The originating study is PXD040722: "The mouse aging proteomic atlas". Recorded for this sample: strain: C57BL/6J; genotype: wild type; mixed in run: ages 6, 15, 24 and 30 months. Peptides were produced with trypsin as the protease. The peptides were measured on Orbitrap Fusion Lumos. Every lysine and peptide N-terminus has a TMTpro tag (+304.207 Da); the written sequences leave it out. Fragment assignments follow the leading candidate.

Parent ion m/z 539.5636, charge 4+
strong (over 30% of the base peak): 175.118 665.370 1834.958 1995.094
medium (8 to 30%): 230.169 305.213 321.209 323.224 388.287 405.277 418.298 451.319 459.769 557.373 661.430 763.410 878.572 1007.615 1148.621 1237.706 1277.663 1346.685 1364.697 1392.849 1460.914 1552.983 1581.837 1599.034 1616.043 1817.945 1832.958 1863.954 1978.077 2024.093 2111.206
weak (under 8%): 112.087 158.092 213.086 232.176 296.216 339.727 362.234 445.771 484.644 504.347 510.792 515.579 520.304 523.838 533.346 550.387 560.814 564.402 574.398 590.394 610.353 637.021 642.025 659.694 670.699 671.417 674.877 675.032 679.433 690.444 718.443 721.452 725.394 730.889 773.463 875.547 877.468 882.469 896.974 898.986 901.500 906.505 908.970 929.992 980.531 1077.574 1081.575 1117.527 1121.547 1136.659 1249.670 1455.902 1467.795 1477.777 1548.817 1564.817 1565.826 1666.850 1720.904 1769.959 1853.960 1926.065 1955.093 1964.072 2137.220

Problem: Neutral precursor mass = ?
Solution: Multiplying (m/z − 1.00728) by 4 gives a neutral mass of 2154.225 Da.

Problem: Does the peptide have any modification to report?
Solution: No, none to report.

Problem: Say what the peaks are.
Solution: y1 at 175.118, y5 at 878.572, y6 at 1007.615, y7 at 1136.659, y8 at 1237.706, y10 at 1467.795, y11 at 1581.837, b1 at 418.298, b2 at 574.398, b5 2+ at 459.769, b7 at 1148.621, b8 at 1277.663, b9 at 1364.697, b10 at 1477.777, b11 at 1548.817, y1-NH3 at 158.092, y2-NH3 at 590.394, y3-NH3 at 661.430, y8-H2O 2+ at 610.353, y9-H2O 2+ at 674.877, y10-H2O 2+ at 725.394, y11-NH3 at 1564.817, y12-NH3 at 1720.904, b2-NH3 at 557.373, b3-NH3 at 671.417, b5-NH3 at 901.500, b9-H2O at 1346.685, a8 at 1249.670, immonium R-NH3 at 112.087, intact tag at 305.213, y11-NH3 isotope at 1565.826

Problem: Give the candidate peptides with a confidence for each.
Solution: LRNTETEESLAKR 0.99

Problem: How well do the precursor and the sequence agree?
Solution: The computed m/z is 539.5636; the error is therefore 0.0 ppm.